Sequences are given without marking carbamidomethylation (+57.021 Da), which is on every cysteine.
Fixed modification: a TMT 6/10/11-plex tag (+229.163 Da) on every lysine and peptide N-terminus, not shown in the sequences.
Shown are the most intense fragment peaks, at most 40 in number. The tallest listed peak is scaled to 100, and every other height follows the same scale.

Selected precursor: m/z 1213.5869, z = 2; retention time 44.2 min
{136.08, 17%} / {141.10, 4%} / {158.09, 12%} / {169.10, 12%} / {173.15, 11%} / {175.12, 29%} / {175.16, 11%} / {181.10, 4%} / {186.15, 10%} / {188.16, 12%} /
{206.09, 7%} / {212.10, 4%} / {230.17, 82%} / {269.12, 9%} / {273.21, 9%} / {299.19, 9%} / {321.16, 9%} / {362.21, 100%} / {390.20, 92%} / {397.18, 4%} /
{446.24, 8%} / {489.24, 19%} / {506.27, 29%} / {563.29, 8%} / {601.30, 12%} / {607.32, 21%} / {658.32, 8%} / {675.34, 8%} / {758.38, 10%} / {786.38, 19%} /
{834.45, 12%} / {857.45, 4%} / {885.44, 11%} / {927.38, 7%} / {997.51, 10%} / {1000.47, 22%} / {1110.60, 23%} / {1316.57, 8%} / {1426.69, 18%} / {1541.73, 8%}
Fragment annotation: 175.12 -> y1 | 506.27 -> y4 | 607.32 -> y5 | 834.45 -> y7 | 997.51 -> y8 | 1110.60 -> y9 | 1426.69 -> y12 | 1541.73 -> y13 | 390.20 -> b1 | 601.30 -> b3 | 658.32 -> b4 | 786.38 -> b5 | 885.44 -> b6 | 1000.47 -> b7 | 1316.57 -> b10 | 158.09 -> y1-NH3 | 321.16 -> y2-NH3 | 489.24 -> y4-NH3 | 362.21 -> a1 | 758.38 -> a5 | 857.45 -> a6 | 141.10 -> internal PA-CO | 169.10 -> internal PA | 212.10 -> internal PN | 269.12 -> internal PNG | 397.18 -> internal PNGQ | 136.08 -> immonium Y | 230.17 -> intact tag
First choice: CPNGQVDSNDIYQVTPAYR
Certainty: confident
Modified residues: only the fixed ones
Elemental formula: C101[13C]4H161N28[15N]O35S
Theoretical neutral mass: 2425.1535 Da
Precursor mass error: +2.4 ppm
Matched intensity: 85%
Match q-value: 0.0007
Order taken from the database: P2-N3, S8-D10, Q13-V14, P16-Y18

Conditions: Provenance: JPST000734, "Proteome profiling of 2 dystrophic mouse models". Biological source: Mus musculus. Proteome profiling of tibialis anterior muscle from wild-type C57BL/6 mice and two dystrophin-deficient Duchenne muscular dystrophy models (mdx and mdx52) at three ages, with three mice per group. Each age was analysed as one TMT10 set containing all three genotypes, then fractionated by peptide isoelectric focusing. Experimental condition: strain: C57BL/6 background; material: tibialis anterior muscle; health: mixed: healthy and Duchenne muscular dystrophy models; time: 16 weeks of age; multiplexed genotypes: wild type, mdx, mdx52 (3 mice each); fraction: IEF fraction 28. Digestion protease: trypsin. Mass spectrometer Q Exactive, fragmentation HCD.